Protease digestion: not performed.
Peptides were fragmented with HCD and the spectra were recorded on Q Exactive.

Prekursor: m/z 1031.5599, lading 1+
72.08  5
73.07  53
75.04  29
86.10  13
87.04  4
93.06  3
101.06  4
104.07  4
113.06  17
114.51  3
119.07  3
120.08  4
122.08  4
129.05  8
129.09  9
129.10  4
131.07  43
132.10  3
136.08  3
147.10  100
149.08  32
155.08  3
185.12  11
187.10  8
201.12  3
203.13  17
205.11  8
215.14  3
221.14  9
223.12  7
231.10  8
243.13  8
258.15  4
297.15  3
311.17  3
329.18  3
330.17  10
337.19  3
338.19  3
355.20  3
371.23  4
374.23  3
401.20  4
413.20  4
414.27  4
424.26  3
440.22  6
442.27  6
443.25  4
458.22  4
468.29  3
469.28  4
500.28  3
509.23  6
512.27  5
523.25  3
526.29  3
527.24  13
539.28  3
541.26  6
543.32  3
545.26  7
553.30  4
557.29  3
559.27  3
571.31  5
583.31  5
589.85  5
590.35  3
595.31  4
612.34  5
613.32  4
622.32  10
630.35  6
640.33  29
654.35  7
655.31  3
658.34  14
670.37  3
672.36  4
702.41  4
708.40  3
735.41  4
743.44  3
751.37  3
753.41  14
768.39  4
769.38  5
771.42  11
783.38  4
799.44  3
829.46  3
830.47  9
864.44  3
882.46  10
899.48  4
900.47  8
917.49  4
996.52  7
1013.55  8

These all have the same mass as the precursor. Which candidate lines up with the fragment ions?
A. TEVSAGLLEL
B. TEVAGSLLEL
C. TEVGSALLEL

Answer: B
Series b and y, matched ions: 9 for A, 11 for B and 9 for C.

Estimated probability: 99%
Matched peaks: 640.33 (b7-H2O) | 658.34 (b7) | 753.41 (b8-H2O) | 86.10 (imm(L/I)) | 527.24 (b6-H2O) | 771.42 (b8) | 882.46 (b9-H2O) | 330.17 (b3) | 231.10 (b2) | 900.47 (b9) | 1013.55 (precursor-H2O) | 243.13 (y2-H2O) | 545.26 (b6) | 630.35 (a7) | 440.22 (b5-H2O) | 72.08 (imm(V)) | 443.25 (internal-SLLE) | 371.23 (internal-GSLL) | 401.20 (b4) | 258.15 (internal-GSL) | 702.41 (y7) | 458.22 (b5) | 329.18 (internal-AGSL) | 374.23 (y3) | 132.10 (y1)